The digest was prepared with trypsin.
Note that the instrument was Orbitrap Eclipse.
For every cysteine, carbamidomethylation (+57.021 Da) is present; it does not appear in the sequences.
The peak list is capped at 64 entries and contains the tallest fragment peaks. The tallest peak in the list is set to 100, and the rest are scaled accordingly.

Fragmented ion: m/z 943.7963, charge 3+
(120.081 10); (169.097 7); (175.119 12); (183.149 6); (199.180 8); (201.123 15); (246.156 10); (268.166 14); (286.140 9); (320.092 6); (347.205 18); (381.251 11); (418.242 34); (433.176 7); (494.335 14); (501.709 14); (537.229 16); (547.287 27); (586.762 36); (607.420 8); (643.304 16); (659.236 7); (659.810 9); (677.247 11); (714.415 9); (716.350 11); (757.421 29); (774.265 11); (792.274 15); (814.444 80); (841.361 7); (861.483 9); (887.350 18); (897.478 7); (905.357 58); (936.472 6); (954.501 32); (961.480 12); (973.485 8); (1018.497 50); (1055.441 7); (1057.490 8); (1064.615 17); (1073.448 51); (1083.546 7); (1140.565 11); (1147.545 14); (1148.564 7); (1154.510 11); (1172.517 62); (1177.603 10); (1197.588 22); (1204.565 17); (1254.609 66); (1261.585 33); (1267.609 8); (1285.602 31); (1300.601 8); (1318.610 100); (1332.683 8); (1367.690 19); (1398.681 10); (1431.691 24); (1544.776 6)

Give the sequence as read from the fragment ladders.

The precursor has m/z 943.7963 and charge 3+, which gives a neutral mass of 2828.367 Da.

y ladder, read from the C-terminal end, beginning with water plus a proton (19.018):
y1 175.119: +156.101 = R
y2 246.156: +71.037 = A
y3 347.205: +101.049 = T
y4 418.242: +71.037 = A
y5 547.287: +129.045 = E
y7 757.421: +210.134 = possibly L/I + P (order not shown)
y8 814.444: +57.023 = G
y9 961.480: +147.036 = M(+15.99)
y10 1018.497: +57.017 = G
y11 1147.545: +129.048 = E
y12 1204.565: +57.020 = G
y13 1261.585: +57.020 = G
y14 1318.610: +57.025 = G
y15 1431.691: +113.081 = L/I
y16 1544.776: +113.085 = L/I
Remainder from the last y ion to MH+: 1284.60 = an unresolved gap

b ladder, starting at 1.007 for a proton, read from the N-terminus:
b(n) 286.140: +285.133 = possibly E + R, or V + W (order not shown)
b(n) 433.176: +147.036 = M(+15.99)
b(n) 677.247: +244.071 = possibly D + E, or M(+15.99) + P (order not shown)
b(n) 792.274: +115.027 = D
b(n) 905.357: +113.083 = L/I
b(n) 1073.448: +168.091 = possibly A + P (order not shown)
b(n) 1172.517: +99.069 = V
b(n) 1285.602: +113.085 = L/I
b(n) 1398.681: +113.079 = L/I

Sequence with mass gaps: <285.133>M[Oxidation]<244.071>DL<168.091>VLLLGGGEGM[Oxidation]G<210.134>EATAR. Leu and Ile weigh the same, so both are written L.

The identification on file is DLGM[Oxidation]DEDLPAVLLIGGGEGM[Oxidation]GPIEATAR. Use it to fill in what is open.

DLG accounts for the 285.133 gap (calc. 285.132).
DE accounts for the 244.071 gap (calc. 244.070).
PA accounts for the 168.091 gap (calc. 168.090).
PI accounts for the 210.134 gap (calc. 210.137).
Its calculated mass is 2828.357 Da, and the precursor gives 2828.367.

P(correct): 99%
Annotated peaks:
- y14, 1318.610
- y8, 814.444
- y14-CH4SO, 1254.609
- b11, 1172.517
- b8, 905.357
- b10, 1073.448
- y10, 1018.497
- y4, 418.242
- y13, 1261.585
- y20-NH3 2+, 954.501
- b12, 1285.602
- y7, 757.421
- y5, 547.287
- y15, 1431.691
- y13-CH4SO, 1197.588
- y15-CH4SO, 1367.690
- b8-H2O, 887.350
- y3, 347.205
- y12, 1204.565
- a2, 201.123
- b7, 792.274
- PAVLL internal, 494.335
- PAV internal, 268.166
- y11, 1147.545
- y1, 175.119
- y9, 961.480
- b6, 677.247
- y15 2+, 716.350
- b11-H2O, 1154.510
- y12-CH4SO, 1140.565
- b7-H2O, 774.265
- LPAV internal, 381.251
- b13, 1398.681
- y2, 246.156
- y14 2+, 659.810
- b3, 286.140
- PAVLLI internal, 607.420
- y14-H2O, 1300.601
- PA internal, 169.097
- b4, 433.176
- y9-CH4SO, 897.478
- b8-CH4SO, 841.361
- b6-H2O, 659.236
- y11-CH4SO, 1083.546
- b10-H2O, 1055.441
- GM[Oxidation]D internal, 320.092
- y16, 1544.776